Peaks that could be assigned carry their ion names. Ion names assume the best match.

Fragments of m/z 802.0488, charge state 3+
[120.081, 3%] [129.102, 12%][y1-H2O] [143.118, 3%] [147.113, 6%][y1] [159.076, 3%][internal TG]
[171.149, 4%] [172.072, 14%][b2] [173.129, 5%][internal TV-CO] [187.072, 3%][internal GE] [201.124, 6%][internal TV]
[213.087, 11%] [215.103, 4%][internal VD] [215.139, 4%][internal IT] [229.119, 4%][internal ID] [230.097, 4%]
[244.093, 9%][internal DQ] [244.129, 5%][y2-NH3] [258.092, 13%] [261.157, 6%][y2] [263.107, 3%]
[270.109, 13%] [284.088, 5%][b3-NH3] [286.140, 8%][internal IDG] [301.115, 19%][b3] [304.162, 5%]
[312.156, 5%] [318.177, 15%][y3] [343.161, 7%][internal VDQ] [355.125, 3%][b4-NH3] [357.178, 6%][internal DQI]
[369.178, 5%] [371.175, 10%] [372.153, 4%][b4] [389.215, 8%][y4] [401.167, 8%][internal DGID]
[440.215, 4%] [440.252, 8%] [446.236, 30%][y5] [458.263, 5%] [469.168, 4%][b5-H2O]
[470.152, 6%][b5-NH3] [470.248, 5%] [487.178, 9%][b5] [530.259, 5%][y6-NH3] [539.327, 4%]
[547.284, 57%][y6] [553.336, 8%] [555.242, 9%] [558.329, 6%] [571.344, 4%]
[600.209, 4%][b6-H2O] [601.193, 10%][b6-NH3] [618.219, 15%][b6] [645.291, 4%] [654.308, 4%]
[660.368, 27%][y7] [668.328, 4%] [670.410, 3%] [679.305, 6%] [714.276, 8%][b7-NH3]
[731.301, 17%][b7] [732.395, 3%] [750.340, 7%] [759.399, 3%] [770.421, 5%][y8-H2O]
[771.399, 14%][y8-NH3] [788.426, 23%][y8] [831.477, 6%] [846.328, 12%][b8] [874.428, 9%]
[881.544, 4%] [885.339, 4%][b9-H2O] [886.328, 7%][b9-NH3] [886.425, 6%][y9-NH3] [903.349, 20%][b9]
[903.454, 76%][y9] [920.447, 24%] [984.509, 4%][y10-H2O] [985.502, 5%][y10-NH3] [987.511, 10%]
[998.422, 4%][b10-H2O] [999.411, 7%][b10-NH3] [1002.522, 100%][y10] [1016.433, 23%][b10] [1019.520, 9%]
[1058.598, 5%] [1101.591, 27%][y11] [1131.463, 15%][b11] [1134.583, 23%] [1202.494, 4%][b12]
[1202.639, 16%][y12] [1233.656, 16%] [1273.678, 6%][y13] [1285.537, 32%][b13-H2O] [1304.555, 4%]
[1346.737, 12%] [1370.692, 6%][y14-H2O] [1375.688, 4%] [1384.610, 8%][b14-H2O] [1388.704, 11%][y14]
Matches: {"NGEADMIDGIDATVVDQITGAGNK": "99%"}
Mods: none
Elemental formula: C98H162N28O40S
Monoisotopic mass: 2403.1224 Da
Mass error: +0.9 ppm
Share of listed intensity explained: 73%
Bond coverage: 22 of 23
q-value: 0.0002
Peptide ends: one end was not made by the enzyme
Residues the ladder does not order: N1-G2

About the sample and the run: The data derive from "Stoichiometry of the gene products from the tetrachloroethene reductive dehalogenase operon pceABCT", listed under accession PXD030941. Proteins were proteolysed with trypsin. The measurements were made on Orbitrap Exploris 480.